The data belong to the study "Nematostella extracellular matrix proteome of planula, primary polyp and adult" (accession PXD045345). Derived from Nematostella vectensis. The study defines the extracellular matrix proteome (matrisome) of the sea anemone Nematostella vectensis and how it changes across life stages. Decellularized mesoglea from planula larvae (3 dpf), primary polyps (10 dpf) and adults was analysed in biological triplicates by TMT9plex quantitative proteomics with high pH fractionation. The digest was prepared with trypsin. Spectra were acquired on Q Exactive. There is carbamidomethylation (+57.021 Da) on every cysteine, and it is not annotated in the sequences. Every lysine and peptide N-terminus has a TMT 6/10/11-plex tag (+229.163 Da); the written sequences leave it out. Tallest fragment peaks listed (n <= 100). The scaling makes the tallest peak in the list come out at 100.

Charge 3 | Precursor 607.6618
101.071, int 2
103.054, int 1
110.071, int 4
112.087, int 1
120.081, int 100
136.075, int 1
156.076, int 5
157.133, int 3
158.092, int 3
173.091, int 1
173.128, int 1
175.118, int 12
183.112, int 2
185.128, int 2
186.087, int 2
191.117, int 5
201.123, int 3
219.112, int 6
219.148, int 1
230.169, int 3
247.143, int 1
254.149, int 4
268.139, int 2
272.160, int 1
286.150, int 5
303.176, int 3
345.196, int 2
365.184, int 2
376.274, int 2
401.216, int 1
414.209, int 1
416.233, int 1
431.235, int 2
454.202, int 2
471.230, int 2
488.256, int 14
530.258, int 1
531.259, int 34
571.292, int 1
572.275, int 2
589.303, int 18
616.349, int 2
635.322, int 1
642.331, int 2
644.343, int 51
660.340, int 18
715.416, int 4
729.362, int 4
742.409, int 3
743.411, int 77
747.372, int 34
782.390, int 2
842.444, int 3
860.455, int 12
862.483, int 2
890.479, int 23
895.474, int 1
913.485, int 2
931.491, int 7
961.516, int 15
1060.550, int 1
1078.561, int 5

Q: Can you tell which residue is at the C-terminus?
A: Arginine (R)

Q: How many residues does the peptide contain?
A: 15 amino acid residues.

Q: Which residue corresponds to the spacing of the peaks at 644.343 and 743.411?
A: For a gap of 99.068, the match is valine (V), with residue mass 99.068.

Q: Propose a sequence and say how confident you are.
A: DADIVFALSATGQQR, 99%

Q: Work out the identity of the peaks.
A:
101.071 → imm(Q)
112.087 → imm(R-NH3)
120.081 → imm(F)
157.133 → int. AL-CO
158.092 → y1-NH3
173.091 → int. AT
173.128 → int. LS-CO
175.118 → y1
183.112 → int. LS-H2O
185.128 → int. AL
186.087 → int. GQ
191.117 → int. FA-CO
201.123 → int. LS
219.112 → int. FA
219.148 → int. VF-CO
230.169 → whole tag
247.143 → int. VF
254.149 → int. ALS-H2O
272.160 → int. ALS
286.150 → y2-NH3
303.176 → y2
345.196 → b1
365.184 → y7-H2O²⁺
414.209 → y3-NH3
416.233 → b2
431.235 → y3
471.230 → y4-NH3
488.256 → y4
531.259 → b3
571.292 → y5-H2O
572.275 → y5-NH3
589.303 → y5
616.349 → a4
642.331 → y6-H2O
644.343 → b4
660.340 → y6
715.416 → a5
729.362 → y7-H2O
743.411 → b5
747.372 → y7
842.444 → y8-H2O
860.455 → y8
862.483 → a6
890.479 → b6
913.485 → y9-H2O
931.491 → y9
961.516 → b7
1060.550 → y10-H2O
1078.561 → y10